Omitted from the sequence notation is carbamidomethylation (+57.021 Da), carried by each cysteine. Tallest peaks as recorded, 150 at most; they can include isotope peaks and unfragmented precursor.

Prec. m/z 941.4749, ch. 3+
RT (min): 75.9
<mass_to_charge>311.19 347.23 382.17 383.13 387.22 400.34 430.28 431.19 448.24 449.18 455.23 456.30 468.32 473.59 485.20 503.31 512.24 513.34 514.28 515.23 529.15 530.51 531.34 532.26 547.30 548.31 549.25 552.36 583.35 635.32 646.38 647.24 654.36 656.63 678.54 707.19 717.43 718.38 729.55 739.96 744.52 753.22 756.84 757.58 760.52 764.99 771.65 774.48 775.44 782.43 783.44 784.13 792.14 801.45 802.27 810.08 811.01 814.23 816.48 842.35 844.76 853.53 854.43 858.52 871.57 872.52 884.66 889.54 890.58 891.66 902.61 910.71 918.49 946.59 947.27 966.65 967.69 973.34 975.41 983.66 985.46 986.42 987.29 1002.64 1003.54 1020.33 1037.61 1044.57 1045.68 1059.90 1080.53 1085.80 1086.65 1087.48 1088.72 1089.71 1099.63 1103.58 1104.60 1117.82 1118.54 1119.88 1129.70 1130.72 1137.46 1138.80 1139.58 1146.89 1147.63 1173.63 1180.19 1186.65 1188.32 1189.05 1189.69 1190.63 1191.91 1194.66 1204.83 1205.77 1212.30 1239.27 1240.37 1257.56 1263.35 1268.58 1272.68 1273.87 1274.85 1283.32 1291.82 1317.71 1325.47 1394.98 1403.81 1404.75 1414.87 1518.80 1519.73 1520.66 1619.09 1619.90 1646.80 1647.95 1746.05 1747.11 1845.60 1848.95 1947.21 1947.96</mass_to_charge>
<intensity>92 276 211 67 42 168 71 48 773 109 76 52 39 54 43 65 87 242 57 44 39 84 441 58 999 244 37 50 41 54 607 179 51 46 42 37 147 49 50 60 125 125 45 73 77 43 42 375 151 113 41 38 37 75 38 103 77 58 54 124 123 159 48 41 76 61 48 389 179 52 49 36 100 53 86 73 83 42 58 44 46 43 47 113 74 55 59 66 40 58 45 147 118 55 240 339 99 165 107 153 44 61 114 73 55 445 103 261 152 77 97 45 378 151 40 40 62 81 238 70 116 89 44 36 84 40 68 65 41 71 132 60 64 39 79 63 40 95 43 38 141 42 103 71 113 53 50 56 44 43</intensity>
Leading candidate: SVAAAMPTSSSLSTTLLSDLDGAVVTDGR (prob. 99%)
Mods: none; Theoretical neutral mass: 2821.4015 Da; Error: +0.5 ppm; Intensity explained: 53%; Measured neutral mass: 2821.403 Da
Interpreted peaks:
347.23: y3
448.24: y4
547.30: y5
646.38: y6
717.43: y7
774.48: y8
889.54: y9
1002.64: y10
1317.71: y13
1146.89: y23²⁺
1212.30: y24²⁺
1283.32: y26²⁺
400.34: b5
531.34: b6
729.55: b8
816.48: b9
1103.58: b12
1190.63: b13
1291.82: b14
810.08: b17²⁺
853.53: b18²⁺
967.69: b20²⁺
1138.80: b24²⁺
1188.32: b25²⁺
430.28: y4-H2O
1099.63: y11-H2O
1186.65: y12-H2O
311.19: b4-H2O
513.34: b6-H2O
744.52: b16-H2O²⁺
844.76: b18-H2O²⁺
1129.70: b24-H2O²⁺
449.18: y4 M+1
514.28: b6-H2O M+1
532.26: b6 M+1
548.31: y5 M+1
647.24: y6 M+1
718.38: y7 M+1
775.44: y8 M+1
890.58: y9 M+1
1003.54: y10 M+1
1104.60: b12 M+1

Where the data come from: This sample is of Cutibacterium granulosum DSM 20700 origin. The sample was digested using trypsin. Mass spectrometer Orbitrap Fusion Lumos, fragmentation CID. Low-resolution MS/MS; allow 0.5 m/z on fragment masses.